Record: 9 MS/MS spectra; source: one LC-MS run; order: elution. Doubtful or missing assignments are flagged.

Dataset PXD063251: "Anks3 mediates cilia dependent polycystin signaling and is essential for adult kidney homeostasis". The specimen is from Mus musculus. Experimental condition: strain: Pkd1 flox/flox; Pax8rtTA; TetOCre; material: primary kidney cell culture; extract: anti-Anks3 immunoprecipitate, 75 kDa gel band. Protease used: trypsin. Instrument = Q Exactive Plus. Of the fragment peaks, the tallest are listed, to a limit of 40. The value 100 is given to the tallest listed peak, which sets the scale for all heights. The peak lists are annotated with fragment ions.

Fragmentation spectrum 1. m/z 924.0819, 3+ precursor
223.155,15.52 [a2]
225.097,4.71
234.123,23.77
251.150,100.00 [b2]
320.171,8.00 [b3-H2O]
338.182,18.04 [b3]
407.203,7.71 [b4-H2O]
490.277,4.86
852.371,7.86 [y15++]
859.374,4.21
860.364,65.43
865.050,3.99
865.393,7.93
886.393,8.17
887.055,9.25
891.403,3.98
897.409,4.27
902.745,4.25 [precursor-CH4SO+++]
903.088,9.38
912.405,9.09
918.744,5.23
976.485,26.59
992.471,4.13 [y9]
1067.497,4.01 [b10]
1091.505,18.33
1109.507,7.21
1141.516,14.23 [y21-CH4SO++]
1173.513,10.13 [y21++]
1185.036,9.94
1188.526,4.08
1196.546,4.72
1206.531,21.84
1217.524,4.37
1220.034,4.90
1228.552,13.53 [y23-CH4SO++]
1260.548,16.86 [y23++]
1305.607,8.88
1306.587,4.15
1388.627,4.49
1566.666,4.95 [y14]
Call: LHSSPQM(+15.99)AAQHNMVDDGSGGVEIW(+31.99)R
How sure: long shot, 30%

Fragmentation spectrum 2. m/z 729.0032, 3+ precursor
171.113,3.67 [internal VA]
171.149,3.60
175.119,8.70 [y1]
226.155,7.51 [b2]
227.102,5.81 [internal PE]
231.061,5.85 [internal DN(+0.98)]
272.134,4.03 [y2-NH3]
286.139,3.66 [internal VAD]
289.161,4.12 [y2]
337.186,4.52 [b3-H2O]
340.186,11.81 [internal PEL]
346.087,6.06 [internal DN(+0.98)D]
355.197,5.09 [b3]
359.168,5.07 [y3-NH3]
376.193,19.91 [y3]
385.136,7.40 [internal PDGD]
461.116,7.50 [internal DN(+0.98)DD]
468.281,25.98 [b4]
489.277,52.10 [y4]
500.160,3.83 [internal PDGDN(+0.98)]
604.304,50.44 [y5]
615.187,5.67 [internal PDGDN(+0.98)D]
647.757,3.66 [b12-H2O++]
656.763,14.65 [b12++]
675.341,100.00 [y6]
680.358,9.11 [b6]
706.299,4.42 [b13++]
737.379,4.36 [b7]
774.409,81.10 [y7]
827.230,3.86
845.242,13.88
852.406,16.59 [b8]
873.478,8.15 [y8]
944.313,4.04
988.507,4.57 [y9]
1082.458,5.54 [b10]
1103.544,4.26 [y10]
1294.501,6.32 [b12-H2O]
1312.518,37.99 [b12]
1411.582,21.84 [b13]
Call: KPELPDGDN(+0.98)DDDVVADISNR
How sure: very likely, 95%
Bond coverage: 16 of 19

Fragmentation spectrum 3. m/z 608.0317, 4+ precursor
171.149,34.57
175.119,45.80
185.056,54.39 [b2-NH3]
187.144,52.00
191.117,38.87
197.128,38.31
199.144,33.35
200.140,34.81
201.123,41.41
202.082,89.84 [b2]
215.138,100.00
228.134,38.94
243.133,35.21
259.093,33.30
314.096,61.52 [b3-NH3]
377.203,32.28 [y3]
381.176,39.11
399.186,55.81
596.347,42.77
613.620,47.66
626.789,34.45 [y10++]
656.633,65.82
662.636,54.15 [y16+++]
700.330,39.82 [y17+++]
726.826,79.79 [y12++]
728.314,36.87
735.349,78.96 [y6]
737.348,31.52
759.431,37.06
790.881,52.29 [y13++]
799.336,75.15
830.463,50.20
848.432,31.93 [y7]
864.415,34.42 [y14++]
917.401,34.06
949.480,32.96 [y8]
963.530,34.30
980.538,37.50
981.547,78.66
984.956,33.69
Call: SNELEEFKAEC(+57.02)E(+14.02)TLKDDTEK
How sure: very likely, 85%
Bond coverage: 11 of 19

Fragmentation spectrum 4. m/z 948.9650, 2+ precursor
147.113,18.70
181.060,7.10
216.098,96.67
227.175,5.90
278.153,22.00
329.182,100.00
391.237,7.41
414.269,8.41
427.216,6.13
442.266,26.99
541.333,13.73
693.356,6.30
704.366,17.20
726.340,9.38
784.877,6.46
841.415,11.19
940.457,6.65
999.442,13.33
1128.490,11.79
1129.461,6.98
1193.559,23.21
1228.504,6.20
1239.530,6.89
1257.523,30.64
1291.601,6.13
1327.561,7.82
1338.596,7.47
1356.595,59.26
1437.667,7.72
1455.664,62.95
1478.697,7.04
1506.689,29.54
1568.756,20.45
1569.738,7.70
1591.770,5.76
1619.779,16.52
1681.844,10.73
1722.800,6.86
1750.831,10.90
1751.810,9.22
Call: unknown

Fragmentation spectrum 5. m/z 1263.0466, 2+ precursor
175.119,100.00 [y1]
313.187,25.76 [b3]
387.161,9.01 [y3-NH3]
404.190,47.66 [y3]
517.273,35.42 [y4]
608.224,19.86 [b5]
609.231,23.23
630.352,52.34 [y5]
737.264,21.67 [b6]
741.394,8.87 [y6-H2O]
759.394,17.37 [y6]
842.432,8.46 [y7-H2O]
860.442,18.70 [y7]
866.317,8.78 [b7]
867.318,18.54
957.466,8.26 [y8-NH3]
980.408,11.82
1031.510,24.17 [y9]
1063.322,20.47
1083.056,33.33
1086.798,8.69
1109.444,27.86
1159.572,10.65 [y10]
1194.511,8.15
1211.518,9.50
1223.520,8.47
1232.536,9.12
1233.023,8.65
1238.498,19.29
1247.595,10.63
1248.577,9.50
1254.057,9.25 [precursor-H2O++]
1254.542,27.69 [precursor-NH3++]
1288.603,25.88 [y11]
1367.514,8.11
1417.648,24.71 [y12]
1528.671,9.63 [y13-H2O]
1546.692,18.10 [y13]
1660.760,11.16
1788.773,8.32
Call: IAQLEEELEEEQGNTELINDR, carrying an iron(III) ion in place of three protons (+52.911 Da) at an undetermined site
How sure: very likely, 90%

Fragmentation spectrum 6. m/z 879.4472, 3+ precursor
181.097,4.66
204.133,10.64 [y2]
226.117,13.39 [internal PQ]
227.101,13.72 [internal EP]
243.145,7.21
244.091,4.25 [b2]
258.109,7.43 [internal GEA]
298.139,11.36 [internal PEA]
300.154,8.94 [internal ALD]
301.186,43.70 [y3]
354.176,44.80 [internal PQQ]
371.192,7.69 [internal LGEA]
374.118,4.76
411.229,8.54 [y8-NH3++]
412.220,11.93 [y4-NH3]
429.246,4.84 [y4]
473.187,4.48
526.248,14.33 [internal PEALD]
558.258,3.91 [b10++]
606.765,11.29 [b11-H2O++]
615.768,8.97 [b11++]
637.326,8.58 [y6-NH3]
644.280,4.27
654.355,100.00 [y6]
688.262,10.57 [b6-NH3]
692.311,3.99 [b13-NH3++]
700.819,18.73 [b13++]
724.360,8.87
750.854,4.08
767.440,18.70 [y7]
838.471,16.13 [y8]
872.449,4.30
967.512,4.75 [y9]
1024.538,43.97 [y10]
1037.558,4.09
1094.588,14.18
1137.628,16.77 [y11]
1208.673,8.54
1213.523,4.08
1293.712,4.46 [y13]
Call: QN(+0.98)GM(+15.99)KEPEALDLGVLGEALPQQPGK
How sure: very likely, 95%
Bond coverage: 14 of 24

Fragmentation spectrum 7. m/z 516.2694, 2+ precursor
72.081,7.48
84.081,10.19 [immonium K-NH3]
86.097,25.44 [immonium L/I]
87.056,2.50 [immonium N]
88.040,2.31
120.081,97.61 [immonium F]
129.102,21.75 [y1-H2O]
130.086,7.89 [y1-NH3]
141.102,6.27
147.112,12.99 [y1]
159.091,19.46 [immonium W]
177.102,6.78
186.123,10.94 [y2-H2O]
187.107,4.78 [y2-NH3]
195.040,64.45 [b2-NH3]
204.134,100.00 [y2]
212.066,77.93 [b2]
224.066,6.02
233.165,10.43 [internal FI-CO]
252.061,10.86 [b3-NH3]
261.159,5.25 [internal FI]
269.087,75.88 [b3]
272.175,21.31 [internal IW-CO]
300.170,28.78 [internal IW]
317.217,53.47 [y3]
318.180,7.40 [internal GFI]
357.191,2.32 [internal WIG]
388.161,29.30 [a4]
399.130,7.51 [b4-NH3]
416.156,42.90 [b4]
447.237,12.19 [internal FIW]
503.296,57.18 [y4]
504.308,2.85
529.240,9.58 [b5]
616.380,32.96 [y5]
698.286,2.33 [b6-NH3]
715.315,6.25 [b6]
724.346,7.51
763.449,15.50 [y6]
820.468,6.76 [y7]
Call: N(-17.03)NGFIWIGK
How sure: toss-up, 40%
Lower-ranked matches: NN(-17.03)GFIWIGK (long shot, 35%)
Positional isomers that this scan does not fully resolve.

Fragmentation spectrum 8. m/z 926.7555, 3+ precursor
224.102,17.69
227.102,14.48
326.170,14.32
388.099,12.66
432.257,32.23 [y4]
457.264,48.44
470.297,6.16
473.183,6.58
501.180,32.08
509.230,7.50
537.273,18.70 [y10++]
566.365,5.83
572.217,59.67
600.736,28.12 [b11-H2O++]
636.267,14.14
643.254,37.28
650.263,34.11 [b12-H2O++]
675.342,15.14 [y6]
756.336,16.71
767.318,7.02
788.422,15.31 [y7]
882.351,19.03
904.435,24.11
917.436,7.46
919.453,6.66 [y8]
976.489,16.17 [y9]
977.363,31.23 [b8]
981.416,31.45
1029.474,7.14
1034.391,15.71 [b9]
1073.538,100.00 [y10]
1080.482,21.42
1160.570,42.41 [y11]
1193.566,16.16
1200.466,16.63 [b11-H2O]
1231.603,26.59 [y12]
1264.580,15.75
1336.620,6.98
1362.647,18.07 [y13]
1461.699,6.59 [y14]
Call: SM(+15.99)DHFDDIGPSVVMASPGMIQN(+0.98)GLSR
How sure: very likely, 85%
Bond coverage: 12 of 25

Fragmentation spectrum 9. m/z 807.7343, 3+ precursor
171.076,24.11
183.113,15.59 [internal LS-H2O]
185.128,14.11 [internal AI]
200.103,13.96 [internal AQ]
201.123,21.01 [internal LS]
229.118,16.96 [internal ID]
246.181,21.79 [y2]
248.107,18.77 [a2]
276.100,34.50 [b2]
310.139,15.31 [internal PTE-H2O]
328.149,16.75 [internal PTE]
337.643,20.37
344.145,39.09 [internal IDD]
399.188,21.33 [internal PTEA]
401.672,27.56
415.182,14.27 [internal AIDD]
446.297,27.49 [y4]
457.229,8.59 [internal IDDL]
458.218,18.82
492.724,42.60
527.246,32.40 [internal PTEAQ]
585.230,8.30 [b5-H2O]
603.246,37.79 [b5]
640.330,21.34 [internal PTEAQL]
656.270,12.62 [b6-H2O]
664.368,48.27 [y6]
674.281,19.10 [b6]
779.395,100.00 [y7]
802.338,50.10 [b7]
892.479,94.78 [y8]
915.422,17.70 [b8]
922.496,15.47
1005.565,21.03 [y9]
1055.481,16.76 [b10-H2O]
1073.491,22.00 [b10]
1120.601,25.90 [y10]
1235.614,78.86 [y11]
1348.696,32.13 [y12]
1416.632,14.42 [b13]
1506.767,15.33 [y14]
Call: C(+71.04)TPTEAQLSAIDDLIDSMSLVK
How sure: likely, 75%